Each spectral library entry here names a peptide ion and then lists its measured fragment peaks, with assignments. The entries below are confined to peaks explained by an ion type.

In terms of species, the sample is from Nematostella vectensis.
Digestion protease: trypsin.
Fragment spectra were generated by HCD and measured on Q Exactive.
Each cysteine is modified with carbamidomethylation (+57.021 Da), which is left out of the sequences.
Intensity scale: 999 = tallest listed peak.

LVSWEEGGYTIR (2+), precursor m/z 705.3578
102.055 [138] = Imm-E
136.076 [169] = Imm-Y
159.092 [198] = Imm-W
175.119 [241] = y1
185.165 [999] = a2
187.071 [57] = int EG
187.144 [60] = int TI-28
213.160 [413] = b2
215.139 [55] = int TI
241.082 [37] = int EE-18
246.124 [326] = int SW-28
259.092 [76] = int EE
274.119 [311] = int SW
282.182 [33] = b3-18
288.203 [35] = y2
300.191 [114] = b3
372.223 [36] = y3-17
389.250 [85] = y3
403.161 [80] = int SWE
666.359 [397] = y6
795.394 [546] = y7
906.425 [62] = y8-18
924.439 [727] = y8
1110.525 [185] = y9
1197.554 [670] = y10
Reliability: very high